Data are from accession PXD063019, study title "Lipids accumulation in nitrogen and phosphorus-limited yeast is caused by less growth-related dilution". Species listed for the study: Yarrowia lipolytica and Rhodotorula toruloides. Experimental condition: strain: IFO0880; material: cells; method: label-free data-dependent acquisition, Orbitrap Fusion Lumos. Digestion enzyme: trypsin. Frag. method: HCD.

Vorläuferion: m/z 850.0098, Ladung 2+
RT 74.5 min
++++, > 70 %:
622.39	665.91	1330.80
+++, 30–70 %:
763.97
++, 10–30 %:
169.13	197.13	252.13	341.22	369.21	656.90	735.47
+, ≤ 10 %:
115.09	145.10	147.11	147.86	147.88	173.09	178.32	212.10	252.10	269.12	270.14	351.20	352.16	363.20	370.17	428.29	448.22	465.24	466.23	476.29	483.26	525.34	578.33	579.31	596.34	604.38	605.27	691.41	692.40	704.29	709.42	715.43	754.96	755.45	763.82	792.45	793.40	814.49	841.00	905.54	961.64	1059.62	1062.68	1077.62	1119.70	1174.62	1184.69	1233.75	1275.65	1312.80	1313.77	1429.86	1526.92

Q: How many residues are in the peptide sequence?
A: 17 amino acid residues.

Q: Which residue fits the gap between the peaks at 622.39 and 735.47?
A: Measured gap 113.08 versus residue mass 113.08: a match to leucine or isoleucine (L/I).

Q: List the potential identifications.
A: ATPVPNGTIILPPPAIK (prob. 0.99)

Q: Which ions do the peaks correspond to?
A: 147.11 = y1 | 428.29 = y4 | 525.34 = y5 | 622.39 = y6 | 735.47 = y7 | 961.64 = y9 | 1062.68 = y10 | 1119.70 = y11 | 1233.75 = y12 | 1330.80 = y13 | 665.91 = y13++ | 1429.86 = y14 | 715.43 = y14++ | 1526.92 = y15 | 763.97 = y15++ | 814.49 = y16++ | 173.09 = b2 | 270.14 = b3 | 369.21 = b4 | 1077.62 = b11 | 1312.80 = y13-H2O | 1313.77 = y13-NH3 | 656.90 = y13-H2O++ | 754.96 = y15-H2O++ | 755.45 = y15-NH3++ | 252.13 = b3-H2O | 351.20 = b4-H2O | 1059.62 = b11-H2O | 145.10 = a2 | 341.22 = a4 | 841.00 = p-H2O++ | 169.13 = internal PV-CO | 197.13 = internal PV | 212.10 = internal PN | 269.12 = internal PNG | 363.20 = internal PPPA | 370.17 = internal PNGT | 465.24 = internal PVPNG | 476.29 = internal PPPAI | 483.26 = internal PNGTI | 596.34 = internal PNGTII

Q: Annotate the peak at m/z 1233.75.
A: m/z 1233.75, ion y12, the last 12 residues (NGTIILPPPAIK), charge 1+.

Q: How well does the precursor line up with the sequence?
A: Theory gives m/z 850.0113; the error is then -1.7 ppm.

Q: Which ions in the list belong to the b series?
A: b2, b3, b4 and b11.

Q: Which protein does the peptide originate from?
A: Pre-mRNA splicing factor (FGENESH: predicted gene_1.308, A0A0K3C713, Rhodotorula toruloides), residues 3 to 19 (not unique: other genes encoding it, 1).